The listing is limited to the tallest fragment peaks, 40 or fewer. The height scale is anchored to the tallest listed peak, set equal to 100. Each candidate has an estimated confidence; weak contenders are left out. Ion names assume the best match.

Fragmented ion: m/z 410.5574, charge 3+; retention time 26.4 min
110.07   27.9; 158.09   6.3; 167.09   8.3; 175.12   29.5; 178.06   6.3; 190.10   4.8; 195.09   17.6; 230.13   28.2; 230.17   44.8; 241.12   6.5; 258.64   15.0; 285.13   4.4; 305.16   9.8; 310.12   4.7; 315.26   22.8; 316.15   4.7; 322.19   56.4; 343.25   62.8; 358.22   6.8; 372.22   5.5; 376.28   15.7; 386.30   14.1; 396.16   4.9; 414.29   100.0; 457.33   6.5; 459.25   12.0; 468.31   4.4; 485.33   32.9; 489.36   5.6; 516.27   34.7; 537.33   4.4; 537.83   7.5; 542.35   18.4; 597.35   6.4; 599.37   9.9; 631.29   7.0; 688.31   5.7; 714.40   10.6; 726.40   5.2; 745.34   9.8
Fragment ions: y1 +R 175.12, y2 +F 322.19, y3 +H 459.25, y3++ 230.13, y4 +G 516.27, y4++ 258.64, y5 +D 631.29, y5++ 316.15, y6 +G 688.31, y7 +G 745.34, b1 +[TMT6plex]-L 343.25, b2 +A 414.29, b3 +A 485.33, b4 +G 542.35, b5 +G 599.37, b6 +D 714.40, y1-NH3 158.09, y2-NH3 305.16, a1 315.26, a2 386.30, a3 457.33, int(GH-CO) 167.09, int(GH) 195.09, int(HF) 285.13, int(DGH) 310.12, H immonium 110.07, tag ion 230.17
Suggested sequence: [TMT6plex]-LAAGGDGHFR, high, 99%
Elemental formula: C51[13C]4H85N16[15N]O15 | Calculated mass: 1228.6516 Da | Error: -1.0 ppm | Cleavages seen: 9 of 9 | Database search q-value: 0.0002 | Species: Mus musculus | Precursor neutral mass: 1228.650 Da | Order taken from the database: none

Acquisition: Species listed for the study: Homo sapiens and Mus musculus. The sample: method: TMT isobaric labelling, high pH reversed-phase fractionation, nanoLC-MS/MS DDA; fraction: fraction 10. Proteolysis: trypsin. Spectra were acquired by HCD fragmentation.